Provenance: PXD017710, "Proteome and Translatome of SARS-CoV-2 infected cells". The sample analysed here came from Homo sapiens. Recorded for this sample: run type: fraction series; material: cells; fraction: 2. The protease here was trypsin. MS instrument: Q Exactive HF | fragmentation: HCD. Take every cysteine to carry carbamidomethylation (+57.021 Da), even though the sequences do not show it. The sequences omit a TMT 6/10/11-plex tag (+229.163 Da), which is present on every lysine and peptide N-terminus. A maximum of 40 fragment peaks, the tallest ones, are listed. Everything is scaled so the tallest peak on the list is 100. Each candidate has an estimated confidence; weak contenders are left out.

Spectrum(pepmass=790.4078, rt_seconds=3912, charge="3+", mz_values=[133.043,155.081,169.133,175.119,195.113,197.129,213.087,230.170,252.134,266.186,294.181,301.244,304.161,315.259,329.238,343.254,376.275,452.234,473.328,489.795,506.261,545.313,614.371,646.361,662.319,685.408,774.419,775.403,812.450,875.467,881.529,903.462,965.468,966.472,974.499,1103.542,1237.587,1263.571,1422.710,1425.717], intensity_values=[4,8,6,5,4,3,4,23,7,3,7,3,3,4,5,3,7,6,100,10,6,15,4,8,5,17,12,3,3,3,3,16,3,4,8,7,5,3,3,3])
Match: VTDTQEAECAGPPVPDPK [high]
PTMs: only the fixed ones; Elemental formula: C96[13C]8H167N23[15N]2O35S; Mass error: +1.2 ppm; Explained intensity: 84%; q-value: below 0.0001; Protein's organism: Homo sapiens
Labelled peaks: [(133.04, "C(cam) immonium"), (155.08, "int(GP)"), (169.13, "int(PV-CO)"), (195.11, "int(PP)"), (197.13, "int(PV)"), (213.09, "int(PD)"), (230.17, "intact tag"), (252.13, "int(GPP)"), (294.18, "int(PPV)"), (301.24, "a1"), (329.24, "b1"), (376.28, "y1"), (473.33, "y2"), (489.80, "y7++"), (506.26, "int(PPVPD)"), (545.31, "b3"), (646.36, "b4"), (685.41, "y4"), (774.42, "b5"), (875.47, "a6"), (881.53, "y6"), (903.46, "b6"), (974.50, "b7"), (1103.54, "b8"), (1263.57, "b9")]